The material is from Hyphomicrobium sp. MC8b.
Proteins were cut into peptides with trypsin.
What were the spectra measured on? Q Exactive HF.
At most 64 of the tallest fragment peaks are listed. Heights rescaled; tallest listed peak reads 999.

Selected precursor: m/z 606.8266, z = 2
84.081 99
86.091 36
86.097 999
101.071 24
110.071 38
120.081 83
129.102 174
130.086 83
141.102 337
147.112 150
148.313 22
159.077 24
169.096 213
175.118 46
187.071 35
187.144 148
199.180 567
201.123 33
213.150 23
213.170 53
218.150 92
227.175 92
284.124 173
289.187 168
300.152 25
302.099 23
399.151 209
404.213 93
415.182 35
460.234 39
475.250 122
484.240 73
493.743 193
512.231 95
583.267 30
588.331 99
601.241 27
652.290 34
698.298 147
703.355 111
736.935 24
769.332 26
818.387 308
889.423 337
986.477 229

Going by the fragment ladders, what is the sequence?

Charge 2+ and m/z 606.8266 put the neutral mass of the precursor at 1211.639 Da.

y series, C-terminal residue first, counted from water plus a proton (19.018):
y1 147.112: +128.094 = K
y2 218.150: +71.038 = A
y3 289.187: +71.037 = A
y4 404.213: +115.026 = D
y5 475.250: +71.037 = A
y6 588.331: +113.081 = L/I
y7 703.355: +115.024 = D
y8 818.387: +115.032 = D
y9 889.423: +71.036 = A
y10 986.477: +97.054 = P
Final y -> MH+: 226.17 = a mass that would fit L/I + L/I

These singly charged ions give only part of the sequence: [226.17]PADDLADAAK. L is written for L/I.

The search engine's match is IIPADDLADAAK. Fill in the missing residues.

Gap 226.17 -> II (226.168)
Whole peptide: calculated 1211.640 Da, measured 1211.639.

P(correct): 99%
Assigned peaks: Imm-K-17 (84.081); Imm-L/I (86.097); y1-18 (129.102); y1-17 (130.086); internal PA-28 (141.102); y1 (147.112); internal AD-28 (159.077); internal PA (169.096); internal AD (187.071); a2 (199.180); y2-17 (201.123); y2 (218.150); b2 (227.175); internal PAD (284.124); y3 (289.187); internal DLA (300.152); internal ADD (302.099); internal PADD (399.151); y4 (404.213); internal ADDL (415.182); y5 (475.250); y10(2+) (493.743); internal PADDL (512.231); internal PADDLA (583.267); y6 (588.331); y7 (703.355); y8 (818.387); y9 (889.423); y10 (986.477)